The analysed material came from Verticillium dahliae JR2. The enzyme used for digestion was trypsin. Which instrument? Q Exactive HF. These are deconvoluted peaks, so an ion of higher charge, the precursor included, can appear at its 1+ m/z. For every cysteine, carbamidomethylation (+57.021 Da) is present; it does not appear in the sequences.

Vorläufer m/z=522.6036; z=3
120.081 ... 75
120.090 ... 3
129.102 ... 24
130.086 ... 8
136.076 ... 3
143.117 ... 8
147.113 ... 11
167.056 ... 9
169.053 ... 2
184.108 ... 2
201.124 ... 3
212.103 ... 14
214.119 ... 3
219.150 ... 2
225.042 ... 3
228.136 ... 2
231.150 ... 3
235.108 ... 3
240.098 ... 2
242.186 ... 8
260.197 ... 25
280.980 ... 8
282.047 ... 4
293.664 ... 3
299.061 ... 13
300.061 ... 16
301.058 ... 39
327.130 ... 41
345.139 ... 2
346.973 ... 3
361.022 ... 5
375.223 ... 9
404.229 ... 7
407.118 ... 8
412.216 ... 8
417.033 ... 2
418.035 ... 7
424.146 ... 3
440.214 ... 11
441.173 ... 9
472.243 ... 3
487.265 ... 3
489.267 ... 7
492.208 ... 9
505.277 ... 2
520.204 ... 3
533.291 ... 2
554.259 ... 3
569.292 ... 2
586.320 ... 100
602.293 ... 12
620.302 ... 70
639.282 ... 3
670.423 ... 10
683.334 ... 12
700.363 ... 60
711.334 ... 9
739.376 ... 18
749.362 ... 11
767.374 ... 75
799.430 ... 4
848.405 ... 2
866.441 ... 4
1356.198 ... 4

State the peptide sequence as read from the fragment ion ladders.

The 3+ precursor ion, m/z 522.6036, has neutral mass 1564.789 Da.

Series: y; read from: C-terminus; start: water plus a proton (19.018):
y1 147.113: +128.095 = K
y2 260.197: +113.084 = L/I
y3 375.223: +115.026 = D
y4 489.267: +114.044 = N
y5 586.320: +97.053 = P
y6 700.363: +114.043 = N
y7 799.430: +99.067 = V
From the final y ion to the full peptide (MH+): 766.37 = an unresolved gap

From a start of one proton (1.007), the b ions read from the N-terminal end:
b? 404.229: +403.222 = an unresolved gap
b? 505.277: +101.048 = T
b? 620.302: +115.025 = D
b? 767.374: +147.072 = F
b? 866.441: +99.067 = V

Result: <403.222>TDFVNPNDLK, incomplete where a mass is shown. I and L are not distinguished.

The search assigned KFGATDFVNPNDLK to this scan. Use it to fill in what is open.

- KFGA: calculated 403.222, observed 403.222
Its calculated mass is 1564.789 Da, and the precursor gives 1564.789.

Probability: 0.99
Fragment assignments:
| m/z | ion |
|---|---|
| 120.08 | F immonium |
| 129.10 | y1-H2O+ |
| 130.09 | y1-NH3+ |
| 147.11 | y1+ |
| 184.11 | internal NP-CO |
| 212.10 | internal NP |
| 214.12 | internal VN |
| 242.19 | y2-H2O+ |
| 260.20 | y2+ |
| 293.66 | y5++ |
| 327.13 | internal PND |
| 345.14 | internal GATD |
| 375.22 | y3+ |
| 404.23 | b4+ |
| 440.21 | internal PNDL |
| 441.17 | internal NPND |
| 472.24 | y4-NH3+ |
| 487.27 | b5-H2O+ |
| 489.27 | y4+ |
| 505.28 | b5+ |
| 569.29 | y5-NH3+ |
| 586.32 | y5+ |
| 602.29 | b6-H2O+ |
| 620.30 | b6+ |
| 683.33 | y6-NH3+ |
| 700.36 | y6+ |
| 739.38 | a7+ |
| 749.36 | b7-H2O+ |
| 767.37 | b7+ |
| 799.43 | y7+ |
| 866.44 | b8+ |